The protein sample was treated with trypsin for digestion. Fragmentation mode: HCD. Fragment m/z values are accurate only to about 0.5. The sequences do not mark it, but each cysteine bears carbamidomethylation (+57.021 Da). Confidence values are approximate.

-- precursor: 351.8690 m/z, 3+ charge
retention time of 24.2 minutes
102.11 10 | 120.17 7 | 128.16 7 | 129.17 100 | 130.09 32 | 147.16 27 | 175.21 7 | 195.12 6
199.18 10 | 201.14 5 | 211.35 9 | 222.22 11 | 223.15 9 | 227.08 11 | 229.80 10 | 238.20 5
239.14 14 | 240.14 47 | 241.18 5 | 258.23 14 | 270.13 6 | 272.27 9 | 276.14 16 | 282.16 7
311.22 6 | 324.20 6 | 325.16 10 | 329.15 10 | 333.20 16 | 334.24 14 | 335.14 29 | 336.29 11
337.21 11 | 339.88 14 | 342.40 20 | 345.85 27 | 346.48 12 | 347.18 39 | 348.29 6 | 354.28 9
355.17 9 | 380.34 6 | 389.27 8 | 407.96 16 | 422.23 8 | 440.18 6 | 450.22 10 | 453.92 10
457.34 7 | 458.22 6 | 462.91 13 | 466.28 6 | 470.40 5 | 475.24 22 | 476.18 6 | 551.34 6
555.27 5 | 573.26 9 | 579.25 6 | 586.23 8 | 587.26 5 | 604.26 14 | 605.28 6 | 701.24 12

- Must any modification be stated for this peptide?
  Yes. The peptide carries the following: cyclisation to pyroglutamate on the N-terminus.

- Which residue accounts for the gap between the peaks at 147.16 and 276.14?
  The match is glutamate (E): gap 128.98, residue mass 129.04.

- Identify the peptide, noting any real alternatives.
  [Gln->pyro-Glu]-QKLPEKAEK (99%)

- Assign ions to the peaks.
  [(129.17, "y1-H2O"), (240.14, "b2"), (347.18, "y3"), (147.16, "y1"), (475.24, "y4"), (407.96, "y7^2"), (276.14, "y2"), (604.26, "y5"), (325.16, "a3"), (329.15, "y3-H2O"), (450.22, "b4"), (354.28, "b6^2"), (605.28, "y5 isotope"), (579.25, "b5"), (476.18, "y4 isotope"), (238.20, "y4^2")]

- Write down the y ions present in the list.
  y1, y2, y3, y4, y5 and y7.